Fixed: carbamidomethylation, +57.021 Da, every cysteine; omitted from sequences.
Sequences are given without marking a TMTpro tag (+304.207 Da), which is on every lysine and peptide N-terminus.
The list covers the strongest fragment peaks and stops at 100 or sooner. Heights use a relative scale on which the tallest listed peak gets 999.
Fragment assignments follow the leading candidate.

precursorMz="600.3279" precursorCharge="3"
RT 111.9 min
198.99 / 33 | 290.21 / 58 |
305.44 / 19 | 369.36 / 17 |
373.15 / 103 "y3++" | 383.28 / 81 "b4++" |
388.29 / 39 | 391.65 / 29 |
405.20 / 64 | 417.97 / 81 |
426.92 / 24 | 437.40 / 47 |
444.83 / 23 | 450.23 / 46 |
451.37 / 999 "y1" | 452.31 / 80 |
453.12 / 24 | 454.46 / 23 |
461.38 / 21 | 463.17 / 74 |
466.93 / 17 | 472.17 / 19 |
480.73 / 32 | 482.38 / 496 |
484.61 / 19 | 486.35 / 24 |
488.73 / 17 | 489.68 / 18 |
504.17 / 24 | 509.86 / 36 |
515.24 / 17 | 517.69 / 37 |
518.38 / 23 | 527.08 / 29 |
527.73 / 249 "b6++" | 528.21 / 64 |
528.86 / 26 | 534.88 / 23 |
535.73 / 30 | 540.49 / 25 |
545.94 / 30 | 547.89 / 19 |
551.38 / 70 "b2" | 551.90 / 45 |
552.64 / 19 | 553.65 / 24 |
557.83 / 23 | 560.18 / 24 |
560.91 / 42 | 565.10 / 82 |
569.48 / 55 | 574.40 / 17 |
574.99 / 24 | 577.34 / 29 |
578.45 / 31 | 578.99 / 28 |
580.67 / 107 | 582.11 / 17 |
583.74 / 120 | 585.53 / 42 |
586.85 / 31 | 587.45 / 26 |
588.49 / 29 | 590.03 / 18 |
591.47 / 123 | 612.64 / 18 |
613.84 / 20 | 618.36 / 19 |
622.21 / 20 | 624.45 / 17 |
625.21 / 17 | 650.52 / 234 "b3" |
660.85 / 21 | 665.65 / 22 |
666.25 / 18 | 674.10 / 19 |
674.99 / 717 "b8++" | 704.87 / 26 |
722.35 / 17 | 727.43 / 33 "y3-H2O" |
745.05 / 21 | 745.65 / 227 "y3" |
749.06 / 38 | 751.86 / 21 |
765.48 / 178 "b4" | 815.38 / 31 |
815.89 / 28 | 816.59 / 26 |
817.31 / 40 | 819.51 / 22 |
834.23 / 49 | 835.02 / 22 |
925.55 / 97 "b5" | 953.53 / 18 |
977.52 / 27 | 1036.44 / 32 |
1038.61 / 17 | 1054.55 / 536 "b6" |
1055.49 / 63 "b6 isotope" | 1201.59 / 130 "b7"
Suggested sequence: FVVDCEFFK, probability 99%
PTMs: only the fixed ones
Molecular formula: C73[13C]14H129N13[15N]4O21S
Monoisotopic mass: 1797.9621 Da
Precursor error: -0.1 ppm
Matched intensity: 53%
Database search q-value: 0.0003
Protein's organism: Mus musculus

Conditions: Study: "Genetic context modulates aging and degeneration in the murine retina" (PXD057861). The sample derives from Mus musculus. Sample conditions: material: retina; mixed conditions: nine mouse strains at 4, 12 and 18 months, both sexes, plus pooled carrier channel. Proteins were cut into peptides with trypsin. The spectra come from Orbitrap Eclipse, and fragmentation was by CID. Low-resolution MS/MS; allow 0.5 m/z on fragment masses.